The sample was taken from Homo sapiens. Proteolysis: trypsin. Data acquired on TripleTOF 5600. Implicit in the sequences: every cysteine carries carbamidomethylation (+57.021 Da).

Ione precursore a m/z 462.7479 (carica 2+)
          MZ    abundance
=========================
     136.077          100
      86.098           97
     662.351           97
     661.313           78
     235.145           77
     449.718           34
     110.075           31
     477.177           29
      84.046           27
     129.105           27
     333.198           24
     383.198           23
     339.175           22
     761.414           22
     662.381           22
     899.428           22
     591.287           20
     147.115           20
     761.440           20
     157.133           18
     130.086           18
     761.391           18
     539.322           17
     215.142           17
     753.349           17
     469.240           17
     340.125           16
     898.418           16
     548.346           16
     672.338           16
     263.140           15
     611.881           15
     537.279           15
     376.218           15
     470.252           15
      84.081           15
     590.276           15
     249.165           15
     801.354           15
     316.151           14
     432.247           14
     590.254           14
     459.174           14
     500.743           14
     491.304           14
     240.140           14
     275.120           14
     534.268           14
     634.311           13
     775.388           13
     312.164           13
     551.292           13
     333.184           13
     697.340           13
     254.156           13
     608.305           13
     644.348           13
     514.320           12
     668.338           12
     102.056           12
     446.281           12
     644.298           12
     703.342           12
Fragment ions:
147.115 → y1 +K
333.198 → y2 +W
446.281 → y3 +L
662.351 → y5 +ES
761.414 → y6 +V
263.140 → b2 +YV
129.105 → y1-H2O
130.086 → y1-NH3
644.348 → y5-H2O
235.145 → a2
316.151 → int VES
84.046 → imm(E-H2O)
84.081 → imm(K-NH3)
86.098 → imm(L/I)
102.056 → imm(E)
136.077 → imm(Y)
Match: YVESLWK (firm, 98%)
Elemental formula: C45H65N9O12
Monoisotopic mass: 923.4753 Da
Mass error: +6.5 ppm
Bond coverage: 5 of 6
Source protein: Cytosolic phospholipase A2 (PLA2G4A, P47712)
Residues: 275-281
Neutral mass: 923.481 Da
Stretches of unproven order: E3-S4